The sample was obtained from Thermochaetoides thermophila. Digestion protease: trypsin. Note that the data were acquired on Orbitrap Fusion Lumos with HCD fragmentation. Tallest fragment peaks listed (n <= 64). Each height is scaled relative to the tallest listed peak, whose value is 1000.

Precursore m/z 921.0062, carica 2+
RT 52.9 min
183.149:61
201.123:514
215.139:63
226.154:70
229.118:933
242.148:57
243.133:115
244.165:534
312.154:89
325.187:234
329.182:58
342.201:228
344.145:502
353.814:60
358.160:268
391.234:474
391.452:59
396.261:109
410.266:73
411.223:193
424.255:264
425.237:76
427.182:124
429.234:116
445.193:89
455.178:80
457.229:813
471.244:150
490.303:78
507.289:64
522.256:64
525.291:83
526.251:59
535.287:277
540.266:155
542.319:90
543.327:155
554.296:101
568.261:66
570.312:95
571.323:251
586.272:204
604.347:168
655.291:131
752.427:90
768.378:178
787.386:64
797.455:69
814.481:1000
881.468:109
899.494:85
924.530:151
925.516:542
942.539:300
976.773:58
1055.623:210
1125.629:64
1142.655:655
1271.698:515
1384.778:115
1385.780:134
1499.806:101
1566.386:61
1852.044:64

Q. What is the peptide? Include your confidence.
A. IDIDLESIQPLNVFPK
Match probability: 99%
Other contenders: none close

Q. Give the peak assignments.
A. 201.123 = a2; 215.139 = internal-LE-28; 226.154 = y2-18; 229.118 = b2; 242.148 = internal-IQ; 243.133 = internal-LE; 244.165 = y2; 325.187 = internal-PLN; 329.182 = internal-SIQ; 342.201 = b3; 344.145 = internal-DID; 358.160 = internal-DLE; 391.234 = y3; 424.255 = internal-PLNV; 429.234 = a4; 445.193 = internal-DLES; 457.229 = b4; 471.244 = internal-IDLE; 490.303 = y4; 542.319 = a5; 570.312 = b5; 571.323 = internal-PLNVF; 604.347 = y5; 768.378 = b7-18; 797.455 = y7-17; 814.481 = y7; 881.468 = b8-18; 925.516 = y8-17; 942.539 = y8; 1055.623 = y9; 1125.629 = y10-17; 1142.655 = y10; 1271.698 = y11; 1384.778 = y12; 1385.780 = y12+i; 1499.806 = y13

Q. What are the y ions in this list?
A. y2, y3, y4, y5, y7, y8, y9, y10, y11, y12 and y13.

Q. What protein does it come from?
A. Aspartyl-tRNA synthetase-like protein (CTHT_0060810, G0SF50, Chaetomium thermophilum), residues 112 to 127.

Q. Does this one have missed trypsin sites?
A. No site was missed.